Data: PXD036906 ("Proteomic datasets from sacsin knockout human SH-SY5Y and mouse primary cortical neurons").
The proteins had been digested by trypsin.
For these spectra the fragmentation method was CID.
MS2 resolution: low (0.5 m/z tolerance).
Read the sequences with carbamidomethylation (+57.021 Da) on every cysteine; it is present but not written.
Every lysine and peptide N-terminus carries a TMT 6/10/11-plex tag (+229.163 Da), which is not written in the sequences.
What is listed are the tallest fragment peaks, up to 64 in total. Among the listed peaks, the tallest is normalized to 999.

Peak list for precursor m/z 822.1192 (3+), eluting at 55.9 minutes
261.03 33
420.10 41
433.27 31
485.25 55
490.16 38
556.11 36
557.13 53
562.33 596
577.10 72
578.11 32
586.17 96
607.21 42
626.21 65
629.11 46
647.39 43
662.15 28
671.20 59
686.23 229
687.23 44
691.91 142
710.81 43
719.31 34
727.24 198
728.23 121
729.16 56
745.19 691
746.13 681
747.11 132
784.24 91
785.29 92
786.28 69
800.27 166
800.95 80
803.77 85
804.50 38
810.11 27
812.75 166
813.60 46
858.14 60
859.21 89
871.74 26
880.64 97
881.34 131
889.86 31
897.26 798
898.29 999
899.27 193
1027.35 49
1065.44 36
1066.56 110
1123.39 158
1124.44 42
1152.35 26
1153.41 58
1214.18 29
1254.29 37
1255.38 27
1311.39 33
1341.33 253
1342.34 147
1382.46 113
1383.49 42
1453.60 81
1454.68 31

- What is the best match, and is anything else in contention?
  #1 AATLPNTEGEQPGPSVGPVGK: almost certain

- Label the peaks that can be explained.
  b7 at 898.29; y10++ at 562.33; y5 at 686.23; b7 isotope at 899.27; y10 at 1123.39; b7-NH3 at 881.34; b4 at 586.17; y6 at 785.29; y14++ at 784.24; y11++ at 626.21; b11++ at 671.20; y8++ at 485.25; b8 at 1027.35; y4 at 629.11; y5 isotope at 687.23; y10 isotope at 1124.44; b10++ at 607.21; y13++ at 719.31; b16++ at 889.86; b11-H2O++ at 662.15

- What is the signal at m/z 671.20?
  The signal at m/z 671.20 corresponds to b11++, namely the first 11 residues (AATLPNTEGEQ), charge 2+.